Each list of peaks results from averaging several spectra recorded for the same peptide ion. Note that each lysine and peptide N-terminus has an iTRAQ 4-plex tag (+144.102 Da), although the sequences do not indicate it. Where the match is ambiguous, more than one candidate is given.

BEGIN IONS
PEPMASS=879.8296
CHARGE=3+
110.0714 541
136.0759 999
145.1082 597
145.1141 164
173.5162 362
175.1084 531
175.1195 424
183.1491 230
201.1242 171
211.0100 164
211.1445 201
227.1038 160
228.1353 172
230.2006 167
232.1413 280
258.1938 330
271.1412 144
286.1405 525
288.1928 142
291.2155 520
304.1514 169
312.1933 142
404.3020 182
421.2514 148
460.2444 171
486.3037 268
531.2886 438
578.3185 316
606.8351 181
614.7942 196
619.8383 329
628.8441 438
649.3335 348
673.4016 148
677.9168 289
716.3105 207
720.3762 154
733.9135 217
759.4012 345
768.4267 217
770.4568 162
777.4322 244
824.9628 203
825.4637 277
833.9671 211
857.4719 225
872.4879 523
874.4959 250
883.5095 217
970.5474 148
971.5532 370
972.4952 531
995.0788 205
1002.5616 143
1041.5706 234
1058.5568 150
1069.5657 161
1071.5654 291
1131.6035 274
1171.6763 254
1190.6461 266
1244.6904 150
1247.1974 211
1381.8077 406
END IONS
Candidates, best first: {"IFEDAYKTPLSLVILDNIER": "99%"}
Modifications: only the fixed ones
Chemical formula: C116[13C]6H197N27[15N]2O35
Calculated monoisotopic mass: 2636.4669 Da
Explained intensity: 54%
Residues the ladder does not order: F2-D4, Y6-K7, P9-L10, L15-D16, N17-E19
What each peak is:
136.0759: immonium Y
145.1082: tag ion
175.1195: y1
183.1491: int(PL-CO)
201.1242: int(LS)
211.1445: int(PL)
228.1353: int(NI)
230.2006: a1
258.1938: b1
312.1933: int(TPL)
531.2886: y4
578.3185: b7²⁺
619.8383: b8-H2O²⁺
628.8441: b8²⁺
649.3335: b4
720.3762: b5
733.9135: b10²⁺
759.4012: y6
768.4267: b11-H2O²⁺
777.4322: b11²⁺
824.9628: b12-H2O²⁺
825.4637: b12-NH3²⁺
833.9671: b12²⁺
872.4879: y7
874.4959: b13-H2O²⁺
883.5095: b13²⁺
971.5532: y8
995.0788: y16²⁺
1171.6763: y10
1190.6461: y19²⁺
1381.8077: y12

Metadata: The sample material stems from Plasmodium falciparum. The fragmentation method was HCD.